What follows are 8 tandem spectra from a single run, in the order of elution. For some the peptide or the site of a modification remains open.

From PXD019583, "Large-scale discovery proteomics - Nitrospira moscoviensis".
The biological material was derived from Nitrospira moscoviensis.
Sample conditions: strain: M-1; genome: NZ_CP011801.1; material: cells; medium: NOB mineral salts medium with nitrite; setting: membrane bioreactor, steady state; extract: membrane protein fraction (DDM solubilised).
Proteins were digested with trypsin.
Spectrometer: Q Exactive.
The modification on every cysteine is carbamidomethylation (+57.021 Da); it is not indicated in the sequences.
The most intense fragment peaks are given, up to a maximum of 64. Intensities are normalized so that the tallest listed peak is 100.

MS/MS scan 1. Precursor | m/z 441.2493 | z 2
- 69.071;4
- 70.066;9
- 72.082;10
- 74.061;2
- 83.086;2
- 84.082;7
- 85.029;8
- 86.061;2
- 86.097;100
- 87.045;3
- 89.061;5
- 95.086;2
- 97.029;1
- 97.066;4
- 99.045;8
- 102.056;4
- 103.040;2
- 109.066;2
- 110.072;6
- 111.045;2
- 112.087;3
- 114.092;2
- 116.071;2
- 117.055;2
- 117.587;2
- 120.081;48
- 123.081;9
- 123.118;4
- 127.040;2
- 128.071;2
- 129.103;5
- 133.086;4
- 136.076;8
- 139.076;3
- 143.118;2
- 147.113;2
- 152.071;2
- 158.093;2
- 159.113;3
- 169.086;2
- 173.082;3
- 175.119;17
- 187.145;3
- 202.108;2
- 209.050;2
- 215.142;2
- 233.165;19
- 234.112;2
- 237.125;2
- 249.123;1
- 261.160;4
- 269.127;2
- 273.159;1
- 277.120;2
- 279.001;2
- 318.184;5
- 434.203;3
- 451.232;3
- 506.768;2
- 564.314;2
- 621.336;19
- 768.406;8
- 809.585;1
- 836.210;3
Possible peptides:
1. IFGLFER, 95%
Modified residues: none
Explained intensity: 60%
Organism: Nitrospira moscoviensis
What each peak is:
- 69.071;4 ?
- 70.066;9 ?
- 72.082;10 ?
- 74.061;2 ?
- 83.086;2 ?
- 84.082;7 ?
- 85.029;8 ?
- 86.061;2 ?
- 86.097;100 immonium L/I
- 87.045;3 ?
- 89.061;5 ?
- 95.086;2 ?
- 97.029;1 ?
- 97.066;4 ?
- 99.045;8 ?
- 102.056;4 immonium E
- 103.040;2 ?
- 109.066;2 ?
- 110.072;6 ?
- 111.045;2 ?
- 112.087;3 immonium R-NH3
- 114.092;2 ?
- 116.071;2 ?
- 117.055;2 ?
- 117.587;2 ?
- 120.081;48 immonium F
- 123.081;9 ?
- 123.118;4 ?
- 127.040;2 ?
- 128.071;2 ?
- 129.103;5 ?
- 133.086;4 ?
- 136.076;8 ?
- 139.076;3 ?
- 143.118;2 ?
- 147.113;2 ?
- 152.071;2 ?
- 158.093;2 y1-NH3
- 159.113;3 ?
- 169.086;2 ?
- 173.082;3 ?
- 175.119;17 y1
- 187.145;3 ?
- 202.108;2 ?
- 209.050;2 ?
- 215.142;2 ?
- 233.165;19 a2
- 234.112;2 ?
- 237.125;2 ?
- 249.123;1 int. FE-CO
- 261.160;4 b2
- 269.127;2 ?
- 273.159;1 ?
- 277.120;2 int. FE
- 279.001;2 ?
- 318.184;5 b3
- 434.203;3 y3-NH3
- 451.232;3 y3
- 506.768;2 ?
- 564.314;2 y4
- 621.336;19 y5
- 768.406;8 y6
- 809.585;1 ?
- 836.210;3 ?

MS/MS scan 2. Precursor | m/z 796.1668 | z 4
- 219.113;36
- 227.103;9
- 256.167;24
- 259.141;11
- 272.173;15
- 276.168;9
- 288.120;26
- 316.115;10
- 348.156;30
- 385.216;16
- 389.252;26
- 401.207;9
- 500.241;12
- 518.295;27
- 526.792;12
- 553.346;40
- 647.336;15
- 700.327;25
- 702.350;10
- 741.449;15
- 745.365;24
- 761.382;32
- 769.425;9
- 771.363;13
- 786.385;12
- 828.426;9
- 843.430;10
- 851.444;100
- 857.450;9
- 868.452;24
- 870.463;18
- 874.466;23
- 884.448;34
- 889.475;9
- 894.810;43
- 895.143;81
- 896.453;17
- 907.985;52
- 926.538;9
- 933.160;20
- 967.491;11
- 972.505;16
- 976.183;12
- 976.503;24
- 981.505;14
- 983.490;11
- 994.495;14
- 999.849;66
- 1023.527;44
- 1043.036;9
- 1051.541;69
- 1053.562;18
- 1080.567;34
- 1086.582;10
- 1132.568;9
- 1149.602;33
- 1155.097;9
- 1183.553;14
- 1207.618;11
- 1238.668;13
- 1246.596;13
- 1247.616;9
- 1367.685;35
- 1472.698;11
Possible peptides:
1. LAAEDIRDPVTGEIIVSRNEEINEELTR, 99%
Modified residues: none
Explained intensity: 69%
Organism: Nitrospira moscoviensis
What each peak is:
- 219.113;36 ?
- 227.103;9 ?
- 256.167;24 b3
- 259.141;11 y2-NH3
- 272.173;15 ?
- 276.168;9 y2
- 288.120;26 int. TGE
- 316.115;10 int. AED
- 348.156;30 ?
- 385.216;16 b7++
- 389.252;26 y3
- 401.207;9 int. TGEI
- 500.241;12 b5
- 518.295;27 y4
- 526.792;12 ?
- 553.346;40 ?
- 647.336;15 y5
- 700.327;25 ?
- 702.350;10 ?
- 741.449;15 ?
- 745.365;24 y12++
- 761.382;32 y6
- 769.425;9 b7
- 771.363;13 ?
- 786.385;12 y13-NH3++
- 828.426;9 ?
- 843.430;10 ?
- 851.444;100 y14++
- 857.450;9 y7-NH3
- 868.452;24 ?
- 870.463;18 ?
- 874.466;23 y7
- 884.448;34 b8
- 889.475;9 ?
- 894.810;43 y23+++
- 895.143;81 y23+++ M+1
- 896.453;17 ?
- 907.985;52 y15++
- 926.538;9 ?
- 933.160;20 y24+++
- 967.491;11 ?
- 972.505;16 y16++
- 976.183;12 y25+++
- 976.503;24 ?
- 981.505;14 b9
- 983.490;11 ?
- 994.495;14 ?
- 999.849;66 y26+++
- 1023.527;44 y27+++
- 1043.036;9 y18-NH3++
- 1051.541;69 y18++
- 1053.562;18 ?
- 1080.567;34 b10
- 1086.582;10 ?
- 1132.568;9 y9
- 1149.602;33 y20++
- 1155.097;9 ?
- 1183.553;14 ?
- 1207.618;11 ?
- 1238.668;13 ?
- 1246.596;13 y10
- 1247.616;9 ?
- 1367.685;35 b13
- 1472.698;11 y12-NH3

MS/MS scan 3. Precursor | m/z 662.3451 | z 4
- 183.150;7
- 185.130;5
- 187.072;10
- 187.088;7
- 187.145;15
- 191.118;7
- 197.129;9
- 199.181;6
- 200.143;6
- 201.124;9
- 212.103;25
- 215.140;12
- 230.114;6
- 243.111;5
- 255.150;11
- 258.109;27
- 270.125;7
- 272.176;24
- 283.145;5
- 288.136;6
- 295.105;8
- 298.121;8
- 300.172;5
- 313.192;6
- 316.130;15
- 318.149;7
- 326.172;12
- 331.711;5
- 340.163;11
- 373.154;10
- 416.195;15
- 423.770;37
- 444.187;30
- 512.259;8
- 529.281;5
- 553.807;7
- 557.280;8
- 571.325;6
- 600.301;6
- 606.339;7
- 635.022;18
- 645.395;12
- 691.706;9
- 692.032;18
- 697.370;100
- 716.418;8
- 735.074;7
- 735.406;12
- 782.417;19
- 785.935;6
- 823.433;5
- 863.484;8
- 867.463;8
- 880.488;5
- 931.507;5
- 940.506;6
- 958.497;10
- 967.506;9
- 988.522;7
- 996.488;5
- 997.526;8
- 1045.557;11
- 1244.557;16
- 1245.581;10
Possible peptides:
1. AGEWIPNQYGGRENLDAIAFLRR, 60%
What each peak is:
- 183.150;7 ?
- 185.130;5 ?
- 187.072;10 ?
- 187.088;7 ?
- 187.145;15 ?
- 191.118;7 ?
- 197.129;9 ?
- 199.181;6 ?
- 200.143;6 ?
- 201.124;9 ?
- 212.103;25 ?
- 215.140;12 ?
- 230.114;6 a3
- 243.111;5 ?
- 255.150;11 ?
- 258.109;27 b3
- 270.125;7 ?
- 272.176;24 ?
- 283.145;5 ?
- 288.136;6 ?
- 295.105;8 ?
- 298.121;8 ?
- 300.172;5 ?
- 313.192;6 ?
- 316.130;15 ?
- 318.149;7 ?
- 326.172;12 ?
- 331.711;5 y5++
- 340.163;11 int. PNQ
- 373.154;10 int. GEW
- 416.195;15 a4
- 423.770;37 y7++
- 444.187;30 b4
- 512.259;8 ?
- 529.281;5 a5
- 553.807;7 ?
- 557.280;8 b5
- 571.325;6 ?
- 600.301;6 ?
- 606.339;7 ?
- 635.022;18 ?
- 645.395;12 y5-NH3
- 691.706;9 ?
- 692.032;18 ?
- 697.370;100 y18+++
- 716.418;8 ?
- 735.074;7 y19+++
- 735.406;12 y19+++ M+1
- 782.417;19 ?
- 785.935;6 y14-NH3++
- 823.433;5 ?
- 863.484;8 ?
- 867.463;8 y15-NH3++
- 880.488;5 ?
- 931.507;5 y16-NH3++
- 940.506;6 ?
- 958.497;10 ?
- 967.506;9 ?
- 988.522;7 y17-NH3++
- 996.488;5 ?
- 997.526;8 ?
- 1045.557;11 y18++
- 1244.557;16 ?
- 1245.581;10 ?

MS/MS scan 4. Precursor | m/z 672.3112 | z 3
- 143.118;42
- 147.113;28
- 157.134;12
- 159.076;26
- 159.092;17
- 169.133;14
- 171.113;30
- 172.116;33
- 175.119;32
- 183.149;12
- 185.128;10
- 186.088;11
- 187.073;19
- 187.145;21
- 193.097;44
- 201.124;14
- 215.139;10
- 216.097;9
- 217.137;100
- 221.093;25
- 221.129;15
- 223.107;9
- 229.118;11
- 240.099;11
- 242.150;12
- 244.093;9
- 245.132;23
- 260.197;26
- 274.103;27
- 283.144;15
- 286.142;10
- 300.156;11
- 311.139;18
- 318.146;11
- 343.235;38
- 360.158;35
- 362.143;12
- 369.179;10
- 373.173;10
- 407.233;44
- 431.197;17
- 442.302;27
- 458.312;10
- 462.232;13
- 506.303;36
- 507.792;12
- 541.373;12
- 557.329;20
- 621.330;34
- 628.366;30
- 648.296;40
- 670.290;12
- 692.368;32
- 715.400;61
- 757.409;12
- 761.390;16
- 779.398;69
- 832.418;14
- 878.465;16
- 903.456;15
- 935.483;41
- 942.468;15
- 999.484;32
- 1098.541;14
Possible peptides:
1. MLDASSTFYGYSADVM(ox)LK, 99%
Modified residues: oxidation on M16
Explained intensity: 54%
What each peak is:
- 143.118;42 ?
- 147.113;28 y1
- 157.134;12 ?
- 159.076;26 ?
- 159.092;17 ?
- 169.133;14 ?
- 171.113;30 ?
- 172.116;33 ?
- 175.119;32 ?
- 183.149;12 ?
- 185.128;10 ?
- 186.088;11 ?
- 187.073;19 ?
- 187.145;21 ?
- 193.097;44 ?
- 201.124;14 ?
- 215.139;10 ?
- 216.097;9 ?
- 217.137;100 a2
- 221.093;25 ?
- 221.129;15 ?
- 223.107;9 ?
- 229.118;11 ?
- 240.099;11 ?
- 242.150;12 ?
- 244.093;9 ?
- 245.132;23 b2
- 260.197;26 y2
- 274.103;27 int. DAS
- 283.144;15 ?
- 286.142;10 int. ADV
- 300.156;11 int. LDA
- 311.139;18 ?
- 318.146;11 ?
- 343.235;38 y3-CH4SO
- 360.158;35 b3
- 362.143;12 ?
- 369.179;10 ?
- 373.173;10 int. SADV
- 407.233;44 y3
- 431.197;17 b4
- 442.302;27 y4-CH4SO
- 458.312;10 ?
- 462.232;13 ?
- 506.303;36 y4
- 507.792;12 ?
- 541.373;12 ?
- 557.329;20 y5-CH4SO
- 621.330;34 y5
- 628.366;30 y6-CH4SO
- 648.296;40 ?
- 670.290;12 ?
- 692.368;32 y6
- 715.400;61 y7-CH4SO
- 757.409;12 ?
- 761.390;16 y7-H2O
- 779.398;69 y7
- 832.418;14 ?
- 878.465;16 y8-CH4SO
- 903.456;15 ?
- 935.483;41 y9-CH4SO
- 942.468;15 y8
- 999.484;32 y9
- 1098.541;14 ?

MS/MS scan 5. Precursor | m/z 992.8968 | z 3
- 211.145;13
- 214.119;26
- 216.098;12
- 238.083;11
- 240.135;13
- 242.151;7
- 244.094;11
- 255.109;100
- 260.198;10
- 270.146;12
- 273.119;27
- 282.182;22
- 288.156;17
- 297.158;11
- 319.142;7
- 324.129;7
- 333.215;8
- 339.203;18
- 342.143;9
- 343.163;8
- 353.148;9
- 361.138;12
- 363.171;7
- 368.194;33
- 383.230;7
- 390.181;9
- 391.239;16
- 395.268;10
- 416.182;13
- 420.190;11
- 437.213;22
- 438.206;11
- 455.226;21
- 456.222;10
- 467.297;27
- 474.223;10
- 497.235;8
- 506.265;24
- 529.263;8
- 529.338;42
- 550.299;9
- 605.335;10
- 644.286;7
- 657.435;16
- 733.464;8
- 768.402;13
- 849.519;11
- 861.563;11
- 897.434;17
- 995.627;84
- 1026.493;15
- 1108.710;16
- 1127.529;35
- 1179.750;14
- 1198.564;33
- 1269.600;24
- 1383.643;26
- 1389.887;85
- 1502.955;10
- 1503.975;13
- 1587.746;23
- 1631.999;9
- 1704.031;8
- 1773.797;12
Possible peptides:
1. NASISISSADINTAELPIALPLQKPVSVK, 90%
Modified residues: none
Explained intensity: 52%
Organism: Nitrospira moscoviensis
What each peak is:
- 211.145;13 ?
- 214.119;26 ?
- 216.098;12 ?
- 238.083;11 ?
- 240.135;13 ?
- 242.151;7 ?
- 244.094;11 ?
- 255.109;100 b3-H2O
- 260.198;10 ?
- 270.146;12 int. SIS-H2O
- 273.119;27 b3
- 282.182;22 int. PIA
- 288.156;17 int. SIS
- 297.158;11 ?
- 319.142;7 ?
- 324.129;7 ?
- 333.215;8 y3
- 339.203;18 int. PLQ
- 342.143;9 ?
- 343.163;8 int. DIN
- 353.148;9 ?
- 361.138;12 int. SSAD
- 363.171;7 ?
- 368.194;33 b4-H2O
- 383.230;7 int. PVSV
- 390.181;9 ?
- 391.239;16 ?
- 395.268;10 int. LPIA
- 416.182;13 int. NTAE
- 420.190;11 ?
- 437.213;22 ?
- 438.206;11 ?
- 455.226;21 b5-H2O
- 456.222;10 ?
- 467.297;27 int. PLQK
- 474.223;10 ?
- 497.235;8 ?
- 506.265;24 ?
- 529.263;8 ?
- 529.338;42 y5
- 550.299;9 ?
- 605.335;10 ?
- 644.286;7 ?
- 657.435;16 y6
- 733.464;8 ?
- 768.402;13 ?
- 849.519;11 ?
- 861.563;11 ?
- 897.434;17 ?
- 995.627;84 y9
- 1026.493;15 ?
- 1108.710;16 y10
- 1127.529;35 ?
- 1179.750;14 y11
- 1198.564;33 ?
- 1269.600;24 ?
- 1383.643;26 ?
- 1389.887;85 y13
- 1502.955;10 y14
- 1503.975;13 ?
- 1587.746;23 ?
- 1631.999;9 y15
- 1704.031;8 ?
- 1773.797;12 ?

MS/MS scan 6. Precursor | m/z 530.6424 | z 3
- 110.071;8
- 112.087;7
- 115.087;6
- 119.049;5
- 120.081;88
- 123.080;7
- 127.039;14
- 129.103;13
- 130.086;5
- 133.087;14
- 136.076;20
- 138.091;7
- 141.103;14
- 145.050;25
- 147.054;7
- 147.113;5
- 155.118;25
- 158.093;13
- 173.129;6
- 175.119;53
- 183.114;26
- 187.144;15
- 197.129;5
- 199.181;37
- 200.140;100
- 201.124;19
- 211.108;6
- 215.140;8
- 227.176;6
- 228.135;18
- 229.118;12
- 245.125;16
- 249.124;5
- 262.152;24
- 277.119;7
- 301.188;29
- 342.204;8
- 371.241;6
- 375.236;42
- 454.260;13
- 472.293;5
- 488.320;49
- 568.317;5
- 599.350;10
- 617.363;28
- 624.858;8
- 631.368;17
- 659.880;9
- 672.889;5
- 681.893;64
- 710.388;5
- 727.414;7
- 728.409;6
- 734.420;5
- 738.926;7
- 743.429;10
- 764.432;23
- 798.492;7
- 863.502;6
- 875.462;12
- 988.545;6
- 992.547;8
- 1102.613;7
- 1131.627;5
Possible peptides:
1. NLTLREVFEILSR, 99%
Modified residues: none
Explained intensity: 73%
Organism: Nitrospira moscoviensis
What each peak is:
- 110.071;8 ?
- 112.087;7 immonium R-NH3
- 115.087;6 ?
- 119.049;5 ?
- 120.081;88 immonium F
- 123.080;7 ?
- 127.039;14 ?
- 129.103;13 ?
- 130.086;5 ?
- 133.087;14 ?
- 136.076;20 ?
- 138.091;7 ?
- 141.103;14 ?
- 145.050;25 ?
- 147.054;7 ?
- 147.113;5 ?
- 155.118;25 ?
- 158.093;13 y1-NH3
- 173.129;6 int. LS-CO
- 175.119;53 y1
- 183.114;26 int. LS-H2O
- 187.144;15 int. LT-CO
- 197.129;5 int. LT-H2O
- 199.181;37 int. IL-CO
- 200.140;100 a2
- 201.124;19 int. LS
- 211.108;6 b2-NH3
- 215.140;8 int. LT
- 227.176;6 int. IL
- 228.135;18 b2
- 229.118;12 int. EV
- 245.125;16 y2-NH3
- 249.124;5 int. FE-CO
- 262.152;24 y2
- 277.119;7 int. FE
- 301.188;29 a3
- 342.204;8 ?
- 371.241;6 int. TLR
- 375.236;42 y3
- 454.260;13 ?
- 472.293;5 ?
- 488.320;49 y4
- 568.317;5 ?
- 599.350;10 y5-H2O
- 617.363;28 y5
- 624.858;8 ?
- 631.368;17 y10++
- 659.880;9 ?
- 672.889;5 y11-H2O++
- 681.893;64 y11++
- 710.388;5 b6-NH3
- 727.414;7 b6
- 728.409;6 ?
- 734.420;5 ?
- 738.926;7 ?
- 743.429;10 ?
- 764.432;23 y6
- 798.492;7 ?
- 863.502;6 y7
- 875.462;12 ?
- 988.545;6 ?
- 992.547;8 y8
- 1102.613;7 ?
- 1131.627;5 y9-NH3

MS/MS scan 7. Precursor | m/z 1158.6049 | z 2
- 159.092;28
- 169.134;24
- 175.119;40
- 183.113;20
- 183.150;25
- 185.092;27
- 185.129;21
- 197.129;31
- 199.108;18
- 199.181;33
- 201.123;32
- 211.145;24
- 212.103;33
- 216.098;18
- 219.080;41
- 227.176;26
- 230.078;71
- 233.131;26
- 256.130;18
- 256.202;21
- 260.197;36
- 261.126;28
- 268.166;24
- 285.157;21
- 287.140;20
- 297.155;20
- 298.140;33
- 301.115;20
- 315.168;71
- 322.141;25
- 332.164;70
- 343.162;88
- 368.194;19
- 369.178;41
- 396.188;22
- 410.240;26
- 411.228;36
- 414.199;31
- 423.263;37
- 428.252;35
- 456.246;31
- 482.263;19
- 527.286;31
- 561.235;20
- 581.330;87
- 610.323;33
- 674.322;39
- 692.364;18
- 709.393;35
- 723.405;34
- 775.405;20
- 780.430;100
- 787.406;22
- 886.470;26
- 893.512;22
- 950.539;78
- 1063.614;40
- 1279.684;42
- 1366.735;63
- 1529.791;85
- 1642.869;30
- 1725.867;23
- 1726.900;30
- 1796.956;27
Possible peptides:
1. GGDLLAM(ox)LYSSELGIAQSAYLK, 90%
Modified residues: oxidation on M7
Explained intensity: 66%
Organism: Nitrospira moscoviensis
What each peak is:
- 159.092;28 ?
- 169.134;24 ?
- 175.119;40 ?
- 183.113;20 ?
- 183.150;25 ?
- 185.092;27 ?
- 185.129;21 int. LA
- 197.129;31 ?
- 199.108;18 ?
- 199.181;33 int. LL-CO
- 201.123;32 ?
- 211.145;24 ?
- 212.103;33 ?
- 216.098;18 int. QS
- 219.080;41 int. AM(ox)
- 227.176;26 int. LL
- 230.078;71 b3
- 233.131;26 int. M(ox)L-CO
- 256.130;18 ?
- 256.202;21 ?
- 260.197;36 y2
- 261.126;28 int. M(ox)L
- 268.166;24 ?
- 285.157;21 ?
- 287.140;20 ?
- 297.155;20 ?
- 298.140;33 ?
- 301.115;20 ?
- 315.168;71 a4
- 322.141;25 int. SAY
- 332.164;70 int. LAM(ox)
- 343.162;88 b4
- 368.194;19 ?
- 369.178;41 ?
- 396.188;22 ?
- 410.240;26 ?
- 411.228;36 ?
- 414.199;31 ?
- 423.263;37 y3
- 428.252;35 a5
- 456.246;31 b5
- 482.263;19 ?
- 527.286;31 b6
- 561.235;20 ?
- 581.330;87 y5
- 610.323;33 b7-CH4SO
- 674.322;39 b7
- 692.364;18 y6-NH3
- 709.393;35 y6
- 723.405;34 b8-CH4SO
- 775.405;20 ?
- 780.430;100 y7
- 787.406;22 b8
- 886.470;26 b9-CH4SO
- 893.512;22 y8
- 950.539;78 y9
- 1063.614;40 y10
- 1279.684;42 y12
- 1366.735;63 y13
- 1529.791;85 y14
- 1642.869;30 y15
- 1725.867;23 ?
- 1726.900;30 ?
- 1796.956;27 y17-CH4SO

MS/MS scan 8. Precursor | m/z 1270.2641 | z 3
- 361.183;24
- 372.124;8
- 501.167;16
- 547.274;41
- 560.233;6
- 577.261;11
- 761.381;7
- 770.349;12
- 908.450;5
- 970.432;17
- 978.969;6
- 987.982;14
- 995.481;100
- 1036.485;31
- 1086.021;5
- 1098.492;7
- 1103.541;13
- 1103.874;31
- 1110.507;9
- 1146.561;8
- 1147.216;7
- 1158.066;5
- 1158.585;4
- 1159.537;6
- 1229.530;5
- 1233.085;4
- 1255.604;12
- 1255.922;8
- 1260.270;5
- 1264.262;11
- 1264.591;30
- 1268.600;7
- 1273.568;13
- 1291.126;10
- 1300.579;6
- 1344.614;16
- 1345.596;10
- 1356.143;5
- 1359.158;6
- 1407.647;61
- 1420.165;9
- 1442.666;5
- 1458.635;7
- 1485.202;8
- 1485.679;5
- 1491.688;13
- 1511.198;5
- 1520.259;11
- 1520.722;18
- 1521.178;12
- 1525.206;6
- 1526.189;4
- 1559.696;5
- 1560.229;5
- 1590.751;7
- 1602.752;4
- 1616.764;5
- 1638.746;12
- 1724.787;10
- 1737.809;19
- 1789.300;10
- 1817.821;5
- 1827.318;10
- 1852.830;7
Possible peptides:
1. (pyro)-QMEEIRAEQMASATAGLRDVFFAYDSFAISEEGR, 99%
Modified residues: cyclisation to pyroglutamate on the N-terminus
Explained intensity: 69%
Organism: Nitrospira moscoviensis
What each peak is:
- 361.183;24 y3
- 372.124;8 b3
- 501.167;16 b4
- 547.274;41 ?
- 560.233;6 y5-NH3
- 577.261;11 y5
- 761.381;7 y7
- 770.349;12 b6
- 908.450;5 y8
- 970.432;17 b8
- 978.969;6 b18++
- 987.982;14 ?
- 995.481;100 y9
- 1036.485;31 b19++
- 1086.021;5 b20++
- 1098.492;7 b9
- 1103.541;13 ?
- 1103.874;31 ?
- 1110.507;9 y10
- 1146.561;8 y31+++
- 1147.216;7 ?
- 1158.066;5 ?
- 1158.585;4 ?
- 1159.537;6 b21++
- 1229.530;5 b10
- 1233.085;4 b22++
- 1255.604;12 ?
- 1255.922;8 ?
- 1260.270;5 ?
- 1264.262;11 prec-H2O+++
- 1264.591;30 prec-NH3+++
- 1268.600;7 b23++
- 1273.568;13 y11
- 1291.126;10 ?
- 1300.579;6 b11
- 1344.614;16 y12
- 1345.596;10 ?
- 1356.143;5 y25++
- 1359.158;6 ?
- 1407.647;61 b25++
- 1420.165;9 y26++
- 1442.666;5 b26-NH3++
- 1458.635;7 b13
- 1485.202;8 ?
- 1485.679;5 ?
- 1491.688;13 y13
- 1511.198;5 y28-H2O++
- 1520.259;11 ?
- 1520.722;18 ?
- 1521.178;12 ?
- 1525.206;6 ?
- 1526.189;4 ?
- 1559.696;5 b14
- 1560.229;5 b28++
- 1590.751;7 ?
- 1602.752;4 ?
- 1616.764;5 b29++
- 1638.746;12 y14
- 1724.787;10 b31++
- 1737.809;19 y15
- 1789.300;10 b32++
- 1817.821;5 b33++
- 1827.318;10 ?
- 1852.830;7 y16